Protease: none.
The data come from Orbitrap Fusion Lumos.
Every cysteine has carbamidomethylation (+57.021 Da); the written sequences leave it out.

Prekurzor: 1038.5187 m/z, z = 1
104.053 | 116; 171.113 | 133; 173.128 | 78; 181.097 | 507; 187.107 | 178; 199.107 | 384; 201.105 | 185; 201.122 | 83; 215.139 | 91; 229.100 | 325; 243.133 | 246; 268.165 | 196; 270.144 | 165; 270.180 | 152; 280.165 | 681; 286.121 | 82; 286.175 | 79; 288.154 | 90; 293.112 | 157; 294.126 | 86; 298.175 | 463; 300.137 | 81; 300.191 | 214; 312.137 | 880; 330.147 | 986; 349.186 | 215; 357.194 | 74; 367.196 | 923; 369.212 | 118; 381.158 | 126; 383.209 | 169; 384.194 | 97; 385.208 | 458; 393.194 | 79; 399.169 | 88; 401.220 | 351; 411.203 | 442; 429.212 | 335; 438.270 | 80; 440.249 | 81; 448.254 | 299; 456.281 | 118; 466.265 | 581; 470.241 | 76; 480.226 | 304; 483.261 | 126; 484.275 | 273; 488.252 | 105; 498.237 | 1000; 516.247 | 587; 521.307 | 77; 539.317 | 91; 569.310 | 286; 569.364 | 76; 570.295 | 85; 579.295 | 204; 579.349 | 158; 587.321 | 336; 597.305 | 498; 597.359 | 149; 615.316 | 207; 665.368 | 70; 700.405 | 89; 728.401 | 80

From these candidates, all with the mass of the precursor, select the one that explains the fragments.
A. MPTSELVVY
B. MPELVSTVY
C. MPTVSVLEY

MPTVSVLEY, listed as C.

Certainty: secure
Ion assignments: 104.053 = imm. M | 201.105 = a2 | 229.100 = b2 | 268.165 = internal VSV-H2O | 270.144 = internal TVS-H2O | 280.165 = internal PTV-H2O | 286.175 = internal VSV | 288.154 = internal TVS | 293.112 = y2-H2O | 298.175 = internal PTV | 300.191 = internal SVL | 330.147 = b3 | 385.208 = internal PTVS | 401.220 = a4 | 411.203 = b4-H2O | 429.212 = b4 | 484.275 = internal PTVSV | 488.252 = a5 | 498.237 = b5-H2O | 516.247 = b5 | 587.321 = a6 | 597.305 = b6-H2O | 597.359 = internal PTVSVL | 615.316 = b6 | 700.405 = a7 | 728.401 = b7